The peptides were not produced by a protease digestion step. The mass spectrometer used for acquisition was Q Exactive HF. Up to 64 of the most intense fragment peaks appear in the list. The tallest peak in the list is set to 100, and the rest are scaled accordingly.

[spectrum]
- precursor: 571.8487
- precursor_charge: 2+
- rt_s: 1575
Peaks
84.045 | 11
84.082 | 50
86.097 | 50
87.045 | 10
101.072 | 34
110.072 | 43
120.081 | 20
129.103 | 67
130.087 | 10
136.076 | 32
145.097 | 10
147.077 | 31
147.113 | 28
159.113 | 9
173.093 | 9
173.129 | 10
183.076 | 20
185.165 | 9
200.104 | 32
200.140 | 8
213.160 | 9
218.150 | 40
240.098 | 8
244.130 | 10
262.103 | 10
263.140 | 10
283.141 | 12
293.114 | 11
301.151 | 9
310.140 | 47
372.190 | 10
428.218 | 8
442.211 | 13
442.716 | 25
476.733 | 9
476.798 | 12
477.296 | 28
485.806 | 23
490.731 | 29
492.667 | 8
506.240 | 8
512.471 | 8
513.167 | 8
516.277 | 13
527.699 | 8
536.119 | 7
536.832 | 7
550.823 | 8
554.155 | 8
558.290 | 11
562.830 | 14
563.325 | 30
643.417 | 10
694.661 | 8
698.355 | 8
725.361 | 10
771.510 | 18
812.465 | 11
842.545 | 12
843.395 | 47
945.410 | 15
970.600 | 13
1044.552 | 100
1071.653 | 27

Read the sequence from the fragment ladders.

The 2+ precursor ion, m/z 571.8487, has neutral mass 1141.683 Da.

y series (read from the C-terminus; start 19.018, water plus a proton):
y1 147.113: +128.095 = K
y2 218.150: +71.037 = A
y? 643.417: +425.267 = an unread stretch
y? 771.510: +128.093 = K
y? 842.545: +71.035 = A
y? 970.600: +128.055 = Q
y? 1071.653: +101.053 = T
Last y ion to whole peptide (MH+): 71.04 = A

With a proton (1.007) as the starting point, the b ladder from the N-terminus reads:
b2 173.093: +172.086 = tentatively A + T, order unknown
b3 301.151: +128.058 = Q
b4 372.190: +71.039 = A
b? 812.465: +440.275 = an unread stretch
From the end of the b ladder to the whole peptide (MH+, less water): 312.21 = possibly R + R

The complement of y 643.417 lies 312.18 from b 812.465: possibly R + R
The complement of y 218.150 lies 113.08 from b 812.465: L/I

That gives ATQAK{312.18}LAK; these steps do not settle the rest. L stands for leucine or isoleucine, which have the same mass.

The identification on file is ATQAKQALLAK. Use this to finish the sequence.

312.18 = QAL (calculated 312.180)
Total: 1141.682 Da calculated, 1141.683 Da from the precursor.

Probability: 0.99
Explained peaks: 147.113 is y(1) +K; 218.150 is y(2) +A; 643.417 is y(6); 771.510 is y(7) +K; 842.545 is y(8) +A; 970.600 is y(9) +Q; 485.806 is y(9)++; 1071.653 is y(10) +T; 173.093 is b(2) +AT; 301.151 is b(3) +Q; 372.190 is b(4) +A; 812.465 is b(8); 129.103 is y(1)-H2O; 130.087 is y(1)-NH3; 200.140 is y(2)-H2O; 477.296 is y(9)-NH3++; 283.141 is b(3)-H2O; 145.097 is a(2); 84.045 is imm(Q-NH3); 84.082 is imm(K-NH3); 86.097 is imm(L/I); 101.072 is imm(Q)